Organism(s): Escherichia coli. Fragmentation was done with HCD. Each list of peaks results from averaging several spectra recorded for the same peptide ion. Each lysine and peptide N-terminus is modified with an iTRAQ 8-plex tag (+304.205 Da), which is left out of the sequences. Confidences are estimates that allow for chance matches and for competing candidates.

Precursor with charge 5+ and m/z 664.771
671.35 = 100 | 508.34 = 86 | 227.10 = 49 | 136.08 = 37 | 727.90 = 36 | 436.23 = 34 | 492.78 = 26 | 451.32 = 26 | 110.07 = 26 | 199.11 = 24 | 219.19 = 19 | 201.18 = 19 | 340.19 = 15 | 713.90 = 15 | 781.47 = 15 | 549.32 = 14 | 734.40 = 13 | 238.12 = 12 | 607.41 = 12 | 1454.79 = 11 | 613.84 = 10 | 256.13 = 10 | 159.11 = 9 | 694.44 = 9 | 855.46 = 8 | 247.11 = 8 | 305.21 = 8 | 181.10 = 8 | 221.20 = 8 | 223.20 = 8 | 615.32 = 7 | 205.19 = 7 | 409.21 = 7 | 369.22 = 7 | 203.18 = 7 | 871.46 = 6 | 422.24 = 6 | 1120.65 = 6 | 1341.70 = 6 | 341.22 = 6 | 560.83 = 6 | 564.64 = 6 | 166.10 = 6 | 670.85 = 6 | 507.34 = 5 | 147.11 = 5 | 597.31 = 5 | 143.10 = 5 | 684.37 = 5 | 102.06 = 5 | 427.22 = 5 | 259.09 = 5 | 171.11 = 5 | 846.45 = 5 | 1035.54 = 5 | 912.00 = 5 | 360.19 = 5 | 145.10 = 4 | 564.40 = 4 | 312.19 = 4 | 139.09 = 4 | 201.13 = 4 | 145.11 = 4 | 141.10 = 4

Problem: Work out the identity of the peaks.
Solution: 451.32 (y1 +K); 508.34 (y2 +G); 607.41 (y3 +V); 694.44 (y4 +S); 781.47 (y5 +S); 1120.65 (y8 +PEI); 560.83 (y8++); 734.40 (b5); 871.46 (b6 +H); 436.23 (b6++); 492.78 (b7++ +L); 549.32 (b8++ +I); 613.84 (b9++ +E); 1341.70 (b10 +D); 671.35 (b10++); 1454.79 (b11 +I); 727.90 (b11++); 855.46 (b14++ +PTG); 912.00 (b15++ +I); 846.45 (b14-H2O++); 171.11 (internal GI); 181.10 (internal PT-H2O); 199.11 (internal PT); 201.13 (internal IS); 227.10 (internal PE); 238.12 (internal PTG-H2O); 256.13 (internal PTG); 312.19 (internal IPT); 340.19 (internal IPE); 369.22 (internal IPTG); 427.22 (internal DIPT); 102.06 (Imm-E); 110.07 (Imm-H); 136.08 (Imm-Y); 305.21 (tag ion)

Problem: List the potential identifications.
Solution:
#1 GEATAHLIEDIPTGIYTIPEISSVGK - very strong, 99%

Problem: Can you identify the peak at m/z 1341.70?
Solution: At m/z 1341.70 the ion is b10, which denotes the first 10 residues (GEATAHLIED), charge 1+.